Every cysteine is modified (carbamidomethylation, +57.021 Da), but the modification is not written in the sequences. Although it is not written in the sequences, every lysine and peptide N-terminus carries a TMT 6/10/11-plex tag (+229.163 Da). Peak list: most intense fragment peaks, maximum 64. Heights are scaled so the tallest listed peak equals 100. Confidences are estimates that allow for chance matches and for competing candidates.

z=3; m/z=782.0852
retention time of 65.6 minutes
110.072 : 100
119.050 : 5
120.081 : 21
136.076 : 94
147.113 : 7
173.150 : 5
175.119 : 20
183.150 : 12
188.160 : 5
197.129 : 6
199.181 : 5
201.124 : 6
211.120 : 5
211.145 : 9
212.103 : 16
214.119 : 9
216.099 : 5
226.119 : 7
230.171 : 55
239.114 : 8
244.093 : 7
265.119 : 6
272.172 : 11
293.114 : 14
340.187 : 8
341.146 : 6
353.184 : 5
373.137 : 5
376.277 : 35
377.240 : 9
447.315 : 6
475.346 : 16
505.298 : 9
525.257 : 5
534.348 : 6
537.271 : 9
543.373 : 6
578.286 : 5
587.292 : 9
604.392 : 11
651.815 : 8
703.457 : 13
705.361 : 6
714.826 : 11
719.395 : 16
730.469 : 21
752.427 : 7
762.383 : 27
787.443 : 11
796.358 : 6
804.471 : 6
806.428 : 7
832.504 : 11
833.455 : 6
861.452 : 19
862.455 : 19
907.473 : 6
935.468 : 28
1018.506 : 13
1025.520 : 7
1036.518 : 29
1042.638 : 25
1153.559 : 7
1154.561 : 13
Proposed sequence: FQVDSETHEPLEVEVK
Probability correct: 0.99
Modifications: only the fixed ones; Molecular formula: C99[13C]8H168N22[15N]2O34; Calculated mass: 2343.2364 Da; Mass error: -1.1 ppm; Share of listed intensity explained: 48%; Bonds covered: 13 of 15; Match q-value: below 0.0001; Measured neutral mass: 2343.234 Da; Residues the ladder does not order: V3-D4, P10-L11
Fragment annotation:
376.277  y1
475.346  y2
604.392  y3
703.457  y4
832.504  y5
1042.638  y7
377.240  b1
505.298  b2
719.395  b4
806.428  b5
935.468  b6
1036.518  b7
587.292  b8²⁺
651.815  b9²⁺
1018.506  b7-H2O
578.286  b8-H2O²⁺
907.473  a6
340.187  internal-EPL
110.072  imm(H)
120.081  imm(F)
230.171  cleaved tag

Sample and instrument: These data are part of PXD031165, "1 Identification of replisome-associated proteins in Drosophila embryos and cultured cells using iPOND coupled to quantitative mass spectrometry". Sample from Drosophila melanogaster. The sample: extract: iPOND streptavidin pull-down of EdU-labelled nascent chromatin; multiplexed conditions: EdU pulse and thymidine chase replicates. Proteins were digested with trypsin. Fragmentation | HCD.